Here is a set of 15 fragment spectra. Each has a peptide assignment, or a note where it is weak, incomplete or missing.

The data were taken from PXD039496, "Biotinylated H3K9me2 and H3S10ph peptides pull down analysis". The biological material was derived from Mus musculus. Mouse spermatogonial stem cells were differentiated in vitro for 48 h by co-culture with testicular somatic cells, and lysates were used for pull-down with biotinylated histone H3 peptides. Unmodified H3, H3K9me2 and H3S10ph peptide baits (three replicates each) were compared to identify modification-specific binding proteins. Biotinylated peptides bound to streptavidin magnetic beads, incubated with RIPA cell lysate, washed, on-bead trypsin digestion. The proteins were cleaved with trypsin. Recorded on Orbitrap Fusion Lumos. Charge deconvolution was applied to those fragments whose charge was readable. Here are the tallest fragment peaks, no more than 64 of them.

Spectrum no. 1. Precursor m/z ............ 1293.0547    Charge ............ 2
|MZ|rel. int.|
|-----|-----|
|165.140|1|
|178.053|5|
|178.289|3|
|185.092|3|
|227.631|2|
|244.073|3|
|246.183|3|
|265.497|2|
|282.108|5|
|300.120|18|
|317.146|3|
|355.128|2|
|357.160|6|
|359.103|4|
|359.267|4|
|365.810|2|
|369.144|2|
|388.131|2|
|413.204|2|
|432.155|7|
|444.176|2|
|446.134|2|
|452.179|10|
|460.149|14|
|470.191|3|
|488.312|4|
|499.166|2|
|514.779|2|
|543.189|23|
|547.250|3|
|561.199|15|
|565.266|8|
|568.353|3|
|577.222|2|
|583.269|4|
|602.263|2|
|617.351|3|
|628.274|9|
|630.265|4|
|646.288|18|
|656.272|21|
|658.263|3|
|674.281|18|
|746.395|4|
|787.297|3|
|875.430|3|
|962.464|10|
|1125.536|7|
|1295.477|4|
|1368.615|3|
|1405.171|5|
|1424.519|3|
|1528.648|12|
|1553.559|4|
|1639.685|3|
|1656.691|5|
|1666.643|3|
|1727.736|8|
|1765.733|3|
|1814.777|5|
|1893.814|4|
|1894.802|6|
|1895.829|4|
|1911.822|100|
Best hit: PSDC[+57.0215]TLPSAQC[+57.0215]NEYSEEEELVK - 0.99
Modifications: carbamidomethylation on C4 and carbamidomethylation on C11 | Molecular formula: C106H165N27O44S2 | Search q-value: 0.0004
Peak assignments: 246.183: y2; 359.267: y3; 488.312: y4; 617.351: y5; 746.395: y6; 875.430: y7; 962.464: y8; 1125.536: y9; 1368.615: y11; 1528.648: y12; 1656.691: y13; 1727.736: y14; 1814.777: y15; 1911.822: y16; 185.092: b2; 300.120: b3; 460.149: b4; 561.199: b5; 674.281: b6; 1639.685: y13-NH3; 1893.814: y16-H2O; 1894.802: y16-NH3; 282.108: b3-H2O; 543.189: b5-H2O; 656.272: b6-H2O; 432.155: a4; 646.288: a6; 658.263: internal PSAQC[+57.0215]N

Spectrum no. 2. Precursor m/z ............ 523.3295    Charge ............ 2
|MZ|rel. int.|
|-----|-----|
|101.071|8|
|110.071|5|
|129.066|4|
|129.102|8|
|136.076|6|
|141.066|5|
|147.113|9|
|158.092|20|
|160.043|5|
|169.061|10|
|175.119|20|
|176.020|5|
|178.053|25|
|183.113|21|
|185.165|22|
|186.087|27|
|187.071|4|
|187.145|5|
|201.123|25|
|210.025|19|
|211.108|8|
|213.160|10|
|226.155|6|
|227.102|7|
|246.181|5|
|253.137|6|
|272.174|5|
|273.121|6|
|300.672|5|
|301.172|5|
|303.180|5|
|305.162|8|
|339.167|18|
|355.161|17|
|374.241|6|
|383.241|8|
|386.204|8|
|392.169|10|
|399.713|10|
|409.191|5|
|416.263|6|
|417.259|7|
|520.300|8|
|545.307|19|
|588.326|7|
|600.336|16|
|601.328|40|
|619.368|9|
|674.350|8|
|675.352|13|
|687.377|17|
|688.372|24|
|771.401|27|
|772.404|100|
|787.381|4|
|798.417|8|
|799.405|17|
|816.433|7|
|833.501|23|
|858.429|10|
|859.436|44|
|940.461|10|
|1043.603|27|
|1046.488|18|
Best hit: IVTIVHHVK - 0.90
Modifications: none | Molecular formula: C49H84N14O11 | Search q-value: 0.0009
Peak assignments: 147.113: y1; 246.181: y2; 383.241: y3; 520.300: y4; 619.368: y5; 833.501: y7; 213.160: b2; 129.102: y1-H2O; 185.165: a2; 110.071: imm. H

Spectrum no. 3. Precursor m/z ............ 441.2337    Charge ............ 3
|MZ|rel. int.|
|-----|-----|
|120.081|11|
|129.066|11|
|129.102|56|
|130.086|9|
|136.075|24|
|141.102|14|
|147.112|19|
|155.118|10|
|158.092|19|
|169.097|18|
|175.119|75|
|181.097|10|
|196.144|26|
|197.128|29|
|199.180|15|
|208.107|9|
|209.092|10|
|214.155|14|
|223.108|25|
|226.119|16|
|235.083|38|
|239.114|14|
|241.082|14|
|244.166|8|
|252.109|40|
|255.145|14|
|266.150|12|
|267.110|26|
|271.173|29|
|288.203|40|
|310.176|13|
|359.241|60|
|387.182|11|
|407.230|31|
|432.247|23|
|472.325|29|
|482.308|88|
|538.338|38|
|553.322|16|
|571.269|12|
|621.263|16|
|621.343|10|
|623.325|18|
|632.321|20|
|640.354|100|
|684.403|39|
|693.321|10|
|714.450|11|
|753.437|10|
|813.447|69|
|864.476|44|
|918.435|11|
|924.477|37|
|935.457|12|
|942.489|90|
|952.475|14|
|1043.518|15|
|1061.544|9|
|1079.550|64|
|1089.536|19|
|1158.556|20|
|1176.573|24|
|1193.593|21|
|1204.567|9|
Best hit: KNHEEEIT[-18.0106]ALR - 0.75; else KNHEEE[-18.0106]ITALR - 0.10
The doubt is over which residue is modified.
Peak assignments (best match): 175.119: y1; 288.203: y2; 359.241: y3; 684.403: y6; 813.447: y7; 407.230: y7++; 942.489: y8; 1079.550: y9; 1193.593: y10; 158.092: y1-NH3; 538.338: y5-NH3; 924.477: y8-H2O; 1061.544: y9-H2O; 1176.573: y10-NH3; 226.119: b2-NH3; 621.263: b5-NH3; 197.128: internal IT[-18.0106]; 239.114: internal HE-CO; 252.109: internal NH; 267.110: internal HE

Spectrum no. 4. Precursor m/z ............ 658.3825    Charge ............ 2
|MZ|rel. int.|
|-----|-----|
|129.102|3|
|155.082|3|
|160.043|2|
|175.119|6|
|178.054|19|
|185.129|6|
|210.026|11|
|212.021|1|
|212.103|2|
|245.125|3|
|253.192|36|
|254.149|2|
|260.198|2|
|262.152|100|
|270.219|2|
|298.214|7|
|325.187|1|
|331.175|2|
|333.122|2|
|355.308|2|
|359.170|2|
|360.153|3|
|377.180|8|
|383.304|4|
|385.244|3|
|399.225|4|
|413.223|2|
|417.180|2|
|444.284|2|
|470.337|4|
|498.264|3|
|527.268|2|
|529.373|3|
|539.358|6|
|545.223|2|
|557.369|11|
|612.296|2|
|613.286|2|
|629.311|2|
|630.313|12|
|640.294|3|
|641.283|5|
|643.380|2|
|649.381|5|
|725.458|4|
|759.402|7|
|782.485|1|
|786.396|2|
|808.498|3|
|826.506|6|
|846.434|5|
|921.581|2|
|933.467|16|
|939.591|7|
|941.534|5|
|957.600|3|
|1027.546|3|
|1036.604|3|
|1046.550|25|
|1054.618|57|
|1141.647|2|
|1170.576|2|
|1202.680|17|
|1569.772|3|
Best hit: none found

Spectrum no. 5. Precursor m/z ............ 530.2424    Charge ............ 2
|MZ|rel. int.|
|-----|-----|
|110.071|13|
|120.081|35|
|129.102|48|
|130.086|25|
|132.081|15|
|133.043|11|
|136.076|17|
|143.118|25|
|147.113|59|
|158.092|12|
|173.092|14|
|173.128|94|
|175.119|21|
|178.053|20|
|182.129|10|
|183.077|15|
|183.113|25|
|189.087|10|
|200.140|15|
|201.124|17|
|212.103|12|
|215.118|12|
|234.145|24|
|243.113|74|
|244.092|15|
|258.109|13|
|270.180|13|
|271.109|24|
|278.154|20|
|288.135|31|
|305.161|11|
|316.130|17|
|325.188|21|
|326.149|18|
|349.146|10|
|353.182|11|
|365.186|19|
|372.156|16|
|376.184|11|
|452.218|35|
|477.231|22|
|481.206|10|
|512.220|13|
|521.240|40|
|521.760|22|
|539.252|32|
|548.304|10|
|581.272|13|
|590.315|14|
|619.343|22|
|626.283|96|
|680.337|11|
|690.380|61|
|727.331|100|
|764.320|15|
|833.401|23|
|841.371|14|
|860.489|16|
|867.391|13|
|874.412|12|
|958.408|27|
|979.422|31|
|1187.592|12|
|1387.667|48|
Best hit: [+57.0215]-QFTSSSSMK - 0.70
Peak assignments: 147.113: y1; 278.154: y2; 365.186: y3; 452.218: y4; 539.252: y5; 626.283: y6; 727.331: y7; 521.240: b4; 129.102: y1-H2O; 130.086: y1-NH3; 316.130: b2-NH3; 764.320: b7-H2O; 158.092: a1; 305.161: a2; 120.081: imm. F

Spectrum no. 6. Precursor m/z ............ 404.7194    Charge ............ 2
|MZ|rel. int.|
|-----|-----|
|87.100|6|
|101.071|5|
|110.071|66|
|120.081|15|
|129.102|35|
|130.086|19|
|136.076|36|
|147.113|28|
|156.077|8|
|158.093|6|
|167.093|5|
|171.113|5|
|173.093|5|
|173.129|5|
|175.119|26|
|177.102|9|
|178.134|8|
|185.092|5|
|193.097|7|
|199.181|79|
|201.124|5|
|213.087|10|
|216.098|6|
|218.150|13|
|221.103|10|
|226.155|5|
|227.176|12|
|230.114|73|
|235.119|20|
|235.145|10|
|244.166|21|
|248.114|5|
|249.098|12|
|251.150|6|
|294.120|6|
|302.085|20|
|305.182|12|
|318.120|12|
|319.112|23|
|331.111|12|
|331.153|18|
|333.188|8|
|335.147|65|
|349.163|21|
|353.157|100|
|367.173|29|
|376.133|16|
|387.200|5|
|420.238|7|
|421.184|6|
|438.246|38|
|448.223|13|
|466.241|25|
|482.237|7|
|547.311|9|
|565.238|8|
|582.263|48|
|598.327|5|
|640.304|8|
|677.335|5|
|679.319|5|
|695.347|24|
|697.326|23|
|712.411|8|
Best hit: ILSQHPN - 0.95
Modifications: none | Molecular formula: C35H57N11O11 | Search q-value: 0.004
Peak assignments: 230.114: y2; 367.173: y3; 582.263: y5; 695.347: y6; 227.176: b2; 213.087: y2-NH3; 349.163: y3-H2O; 565.238: y5-NH3; 677.335: y6-H2O; 199.181: a2; 335.147: internal SQH-H2O; 353.157: internal SQH; 466.241: internal LSQH; 101.071: imm. Q; 110.071: imm. H

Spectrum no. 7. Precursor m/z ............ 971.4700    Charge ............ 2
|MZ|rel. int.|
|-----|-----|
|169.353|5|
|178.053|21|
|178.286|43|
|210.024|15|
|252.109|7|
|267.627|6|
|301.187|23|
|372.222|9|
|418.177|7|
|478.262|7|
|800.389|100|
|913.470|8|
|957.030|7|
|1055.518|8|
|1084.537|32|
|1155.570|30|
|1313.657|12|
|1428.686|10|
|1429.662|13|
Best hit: LGVDQDGTANGLPSGEGTPR picked at isotope +1 - 0.90
Modifications: none | Molecular formula: C79H129N25O32 | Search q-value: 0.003
Peak assignments: 800.389: y8; 913.470: y9; 1084.537: y11; 1155.570: y12; 1313.657: y14; 1428.686: y15

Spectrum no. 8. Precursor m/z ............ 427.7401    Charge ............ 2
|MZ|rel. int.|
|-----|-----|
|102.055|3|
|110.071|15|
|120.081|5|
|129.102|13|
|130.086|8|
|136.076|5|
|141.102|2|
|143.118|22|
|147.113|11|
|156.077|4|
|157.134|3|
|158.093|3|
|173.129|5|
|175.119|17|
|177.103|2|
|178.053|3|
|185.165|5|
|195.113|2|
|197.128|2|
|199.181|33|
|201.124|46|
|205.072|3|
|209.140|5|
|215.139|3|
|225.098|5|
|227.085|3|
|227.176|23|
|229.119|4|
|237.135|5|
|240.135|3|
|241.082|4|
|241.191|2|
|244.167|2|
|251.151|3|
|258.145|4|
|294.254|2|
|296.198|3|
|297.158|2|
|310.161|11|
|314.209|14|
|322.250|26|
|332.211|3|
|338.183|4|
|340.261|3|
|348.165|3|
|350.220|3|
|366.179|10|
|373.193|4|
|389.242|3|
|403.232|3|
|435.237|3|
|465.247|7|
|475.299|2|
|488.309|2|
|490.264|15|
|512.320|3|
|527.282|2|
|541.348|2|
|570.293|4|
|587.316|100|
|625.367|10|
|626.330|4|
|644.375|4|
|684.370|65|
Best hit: DIHVLEK picked at isotope +1 - 0.40
Peak assignments: 147.113: y1; 389.242: y3; 488.309: y4; 625.367: y5; 229.119: b2; 366.179: b3; 465.247: b4; 129.102: y1-H2O; 130.086: y1-NH3; 258.145: y2-H2O; 348.165: b3-H2O; 201.124: a2; 338.183: a3; 350.220: internal IHV; 102.055: imm. E; 110.071: imm. H

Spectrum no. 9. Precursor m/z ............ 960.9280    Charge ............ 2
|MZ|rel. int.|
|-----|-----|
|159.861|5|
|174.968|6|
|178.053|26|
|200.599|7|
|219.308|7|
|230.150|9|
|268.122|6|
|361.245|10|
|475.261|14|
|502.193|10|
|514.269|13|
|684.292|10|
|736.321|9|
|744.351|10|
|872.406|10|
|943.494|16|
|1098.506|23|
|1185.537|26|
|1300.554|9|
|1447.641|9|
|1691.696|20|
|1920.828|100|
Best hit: TKDEFDSPEQTEGFYK - 0.99
Modifications: none | Molecular formula: C85H121N19O32 | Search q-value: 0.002
Peak assignments: 514.269: y4; 744.351: y6; 872.406: y7; 1098.506: y9; 1185.537: y10; 1300.554: y11; 1447.641: y12; 1691.696: y14; 230.150: b2; 736.321: b6

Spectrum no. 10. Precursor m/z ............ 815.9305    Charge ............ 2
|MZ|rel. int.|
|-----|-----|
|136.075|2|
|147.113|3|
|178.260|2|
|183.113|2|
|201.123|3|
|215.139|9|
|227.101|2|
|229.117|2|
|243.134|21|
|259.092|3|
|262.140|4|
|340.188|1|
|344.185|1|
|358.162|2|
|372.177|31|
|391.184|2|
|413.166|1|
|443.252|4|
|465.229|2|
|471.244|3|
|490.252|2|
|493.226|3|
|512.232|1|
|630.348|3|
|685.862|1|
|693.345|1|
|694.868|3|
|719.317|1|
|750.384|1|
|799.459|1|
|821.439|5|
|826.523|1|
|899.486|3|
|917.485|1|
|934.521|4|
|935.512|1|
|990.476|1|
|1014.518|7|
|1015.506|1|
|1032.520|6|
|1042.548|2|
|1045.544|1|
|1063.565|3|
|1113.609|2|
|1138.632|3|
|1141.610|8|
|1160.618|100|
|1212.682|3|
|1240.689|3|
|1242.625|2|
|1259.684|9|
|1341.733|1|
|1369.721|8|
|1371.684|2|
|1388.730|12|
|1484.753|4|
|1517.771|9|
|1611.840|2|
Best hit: IEEVPELPLVVEDK with a sodium ion in place of a proton (+21.982 Da) (unlocalised) - 0.90
Peak assignments: 147.113: y1; 262.140: y2; 391.184: y3; 490.252: y4; 799.459: y7; 1063.565: y9; 1160.618: y10; 1259.684: y11; 630.348: y11++; 1388.730: y12; 694.868: y12++; 1517.771: y13; 243.134: b2; 372.177: b3; 471.244: b4; 719.317: b6; 1042.548: b9; 1141.610: b10; 1240.689: b11; 1369.721: b12; 1484.753: b13; 1045.544: y9-H2O; 685.862: y12-H2O++; 750.384: y13-H2O++; 215.139: a2; 344.185: a3; 443.252: a4; 1212.682: a11; 1341.733: a12; 201.123: internal EV-CO; 229.117: internal EV; 259.092: internal EE; 358.162: internal EEV

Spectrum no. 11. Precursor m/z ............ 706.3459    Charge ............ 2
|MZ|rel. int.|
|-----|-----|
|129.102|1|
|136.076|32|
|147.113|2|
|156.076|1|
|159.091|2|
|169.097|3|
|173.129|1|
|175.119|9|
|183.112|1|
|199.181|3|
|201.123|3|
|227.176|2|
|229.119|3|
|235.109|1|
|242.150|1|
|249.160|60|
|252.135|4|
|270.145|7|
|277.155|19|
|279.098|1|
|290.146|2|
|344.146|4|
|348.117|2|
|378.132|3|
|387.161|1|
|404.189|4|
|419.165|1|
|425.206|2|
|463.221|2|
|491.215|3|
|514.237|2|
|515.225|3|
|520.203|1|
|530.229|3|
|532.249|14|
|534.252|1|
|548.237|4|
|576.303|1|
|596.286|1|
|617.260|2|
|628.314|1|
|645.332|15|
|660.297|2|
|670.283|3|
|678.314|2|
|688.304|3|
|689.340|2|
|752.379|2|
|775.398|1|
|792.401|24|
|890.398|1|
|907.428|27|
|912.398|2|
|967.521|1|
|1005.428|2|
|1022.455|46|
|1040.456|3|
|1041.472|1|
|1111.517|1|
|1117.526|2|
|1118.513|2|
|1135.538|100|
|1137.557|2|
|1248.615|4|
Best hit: YILDDFIQNDR - 0.99
Modifications: none | Molecular formula: C63H94N16O21 | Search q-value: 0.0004
Peak assignments: 175.119: y1; 290.146: y2; 404.189: y3; 532.249: y4; 645.332: y5; 792.401: y6; 907.428: y7; 1022.455: y8; 1135.538: y9; 1248.615: y10; 277.155: b2; 387.161: y3-NH3; 514.237: y4-H2O; 515.225: y4-NH3; 890.398: y7-NH3; 1005.428: y8-NH3; 1117.526: y9-H2O; 1118.513: y9-NH3; 249.160: a2; 199.181: internal IL-CO; 201.123: internal LD-CO; 227.176: internal IL; 229.119: internal LD; 242.150: internal IQ; 344.146: internal LDD; 378.132: internal DDF; 491.215: internal LDDF; 136.076: imm. Y

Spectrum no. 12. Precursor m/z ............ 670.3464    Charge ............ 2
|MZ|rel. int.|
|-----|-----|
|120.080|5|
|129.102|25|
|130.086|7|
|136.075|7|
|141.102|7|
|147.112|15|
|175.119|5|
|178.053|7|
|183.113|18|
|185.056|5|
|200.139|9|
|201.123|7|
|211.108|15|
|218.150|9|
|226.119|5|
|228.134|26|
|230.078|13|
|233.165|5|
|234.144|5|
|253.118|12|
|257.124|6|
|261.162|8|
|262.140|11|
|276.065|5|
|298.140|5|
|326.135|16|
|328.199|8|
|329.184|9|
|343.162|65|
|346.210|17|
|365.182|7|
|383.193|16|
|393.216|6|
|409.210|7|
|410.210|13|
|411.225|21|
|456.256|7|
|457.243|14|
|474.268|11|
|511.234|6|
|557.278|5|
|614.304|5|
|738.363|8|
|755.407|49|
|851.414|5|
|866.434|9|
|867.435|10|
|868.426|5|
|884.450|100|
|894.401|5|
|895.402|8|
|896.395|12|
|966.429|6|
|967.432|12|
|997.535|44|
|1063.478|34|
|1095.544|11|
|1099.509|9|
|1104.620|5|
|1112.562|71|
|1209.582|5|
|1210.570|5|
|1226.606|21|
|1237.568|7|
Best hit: LNDLED[-18.0106]ALQQAK - 0.85
Modifications: dehydration on D6 | Molecular formula: C57H94N16O21 | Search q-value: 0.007
Peak assignments: 147.112: y1; 218.150: y2; 346.210: y3; 474.268: y4; 755.407: y7; 884.450: y8; 997.535: y9; 1112.562: y10; 1226.606: y11; 228.134: b2; 343.162: b3; 866.434: b8; 129.102: y1-H2O; 130.086: y1-NH3; 201.123: y2-NH3; 328.199: y3-H2O; 329.184: y3-NH3; 456.256: y4-H2O; 457.243: y4-NH3; 1095.544: y10-NH3; 1209.582: y11-NH3; 211.108: b2-NH3; 326.135: b3-NH3; 200.139: a2; 230.078: internal ND; 257.124: internal QQ

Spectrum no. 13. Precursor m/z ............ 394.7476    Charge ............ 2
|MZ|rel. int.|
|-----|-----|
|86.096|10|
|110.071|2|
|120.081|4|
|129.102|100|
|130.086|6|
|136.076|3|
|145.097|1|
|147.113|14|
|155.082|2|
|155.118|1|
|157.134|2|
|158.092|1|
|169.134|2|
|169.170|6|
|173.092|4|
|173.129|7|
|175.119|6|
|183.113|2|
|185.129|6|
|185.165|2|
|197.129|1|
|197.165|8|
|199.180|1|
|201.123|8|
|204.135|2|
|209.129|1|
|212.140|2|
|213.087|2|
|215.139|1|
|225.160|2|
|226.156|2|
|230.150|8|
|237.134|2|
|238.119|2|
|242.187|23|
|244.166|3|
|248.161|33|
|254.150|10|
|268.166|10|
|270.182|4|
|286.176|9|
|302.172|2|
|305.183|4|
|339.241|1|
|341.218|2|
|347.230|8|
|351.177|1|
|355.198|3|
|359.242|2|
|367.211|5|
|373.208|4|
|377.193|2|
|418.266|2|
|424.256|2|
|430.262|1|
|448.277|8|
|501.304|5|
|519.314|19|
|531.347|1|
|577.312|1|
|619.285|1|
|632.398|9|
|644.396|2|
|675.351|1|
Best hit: [+57.0215]-VLATVTK - 0.90
Modifications: carbamidomethylation on the N-terminus | Molecular formula: C35H65N9O11 | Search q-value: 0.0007
Peak assignments: 147.113: y1; 248.161: y2; 347.230: y3; 448.277: y4; 519.314: y5; 632.398: y6; 270.182: b2; 341.218: b3; 130.086: y1-NH3; 230.150: y2-H2O; 430.262: y4-H2O; 501.304: y5-H2O; 424.256: b4-H2O; 129.102: a1; 242.187: a2; 145.097: internal AT-CO; 155.082: internal AT-H2O; 157.134: internal LA-CO; 173.092: internal AT; 173.129: internal TV-CO; 183.113: internal TV-H2O; 185.129: internal LA; 201.123: internal TV; 268.166: internal LAT-H2O; 286.176: internal LAT; 302.172: internal TVT; 373.208: internal ATVT; 86.096: imm. L/I

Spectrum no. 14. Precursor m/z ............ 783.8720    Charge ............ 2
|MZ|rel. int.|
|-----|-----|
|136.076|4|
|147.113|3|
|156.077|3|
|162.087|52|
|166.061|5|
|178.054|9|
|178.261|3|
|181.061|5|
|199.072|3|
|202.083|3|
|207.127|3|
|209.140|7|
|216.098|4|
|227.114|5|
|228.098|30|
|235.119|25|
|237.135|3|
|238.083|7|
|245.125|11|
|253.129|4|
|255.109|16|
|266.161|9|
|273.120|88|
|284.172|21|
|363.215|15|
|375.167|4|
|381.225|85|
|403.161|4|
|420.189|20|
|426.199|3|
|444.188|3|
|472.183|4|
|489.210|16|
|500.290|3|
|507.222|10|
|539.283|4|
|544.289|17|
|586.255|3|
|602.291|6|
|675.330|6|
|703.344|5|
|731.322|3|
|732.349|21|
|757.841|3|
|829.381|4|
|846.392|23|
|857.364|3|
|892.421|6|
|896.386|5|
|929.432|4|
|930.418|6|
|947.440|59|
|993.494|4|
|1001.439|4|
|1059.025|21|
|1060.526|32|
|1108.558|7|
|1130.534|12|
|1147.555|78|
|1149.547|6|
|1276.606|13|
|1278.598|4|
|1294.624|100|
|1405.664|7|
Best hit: [+57.0215]-SQFSLTNGMYPHK - 0.75
Peak assignments: 147.113: y1; 284.172: y2; 381.225: y3; 544.289: y4; 675.330: y5; 732.349: y6; 846.392: y7; 947.440: y8; 1060.526: y9; 1147.555: y10; 1294.624: y11; 273.120: b2; 420.189: b3; 507.222: b4; 892.421: b8; 266.161: y2-H2O; 363.215: y3-H2O; 929.432: y8-H2O; 930.418: y8-NH3; 1130.534: y10-NH3; 1276.606: y11-H2O; 1405.664: y12-NH3; 255.109: b2-H2O; 403.161: b3-NH3; 489.210: b4-H2O; 602.291: b5-H2O; 703.344: b6-H2O; 245.125: a2; 207.127: internal PH-CO; 216.098: internal TN; 235.119: internal PH; 136.076: imm. Y

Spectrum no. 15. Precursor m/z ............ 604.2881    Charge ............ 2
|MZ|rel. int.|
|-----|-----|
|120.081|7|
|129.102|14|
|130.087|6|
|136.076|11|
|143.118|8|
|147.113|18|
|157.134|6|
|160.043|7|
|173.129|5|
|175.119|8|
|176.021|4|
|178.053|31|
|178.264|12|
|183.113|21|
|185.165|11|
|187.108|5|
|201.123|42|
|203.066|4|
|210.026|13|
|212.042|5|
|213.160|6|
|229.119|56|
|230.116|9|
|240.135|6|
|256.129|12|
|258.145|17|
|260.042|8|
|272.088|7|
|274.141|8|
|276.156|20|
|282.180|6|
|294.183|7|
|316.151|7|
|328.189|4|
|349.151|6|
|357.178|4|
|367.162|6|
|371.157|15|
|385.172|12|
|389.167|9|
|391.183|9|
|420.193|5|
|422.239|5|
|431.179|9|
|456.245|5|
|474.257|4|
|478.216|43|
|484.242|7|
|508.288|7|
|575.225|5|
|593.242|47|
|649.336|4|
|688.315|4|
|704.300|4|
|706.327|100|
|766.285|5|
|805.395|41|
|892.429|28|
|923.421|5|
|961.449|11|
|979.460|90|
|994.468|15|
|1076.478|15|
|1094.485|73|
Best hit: IDSSVIDSDEK - 0.99
Modifications: none | Molecular formula: C49H82N12O23 | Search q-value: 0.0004
Peak assignments: 147.113: y1; 276.156: y2; 391.183: y3; 478.216: y4; 593.242: y5; 706.327: y6; 805.395: y7; 892.429: y8; 979.460: y9; 1094.485: y10; 229.119: b2; 316.151: b3; 129.102: y1-H2O; 130.087: y1-NH3; 258.145: y2-H2O; 688.315: y6-H2O; 961.449: y9-H2O; 1076.478: y10-H2O; 385.172: b4-H2O; 484.242: b5-H2O; 201.123: a2; 185.165: internal VI-CO; 187.108: internal SV; 203.066: internal DS; 213.160: internal VI; 256.129: internal SSV-H2O; 274.141: internal SSV; 328.189: internal VID; 389.167: internal DSSV; 431.179: internal IDSD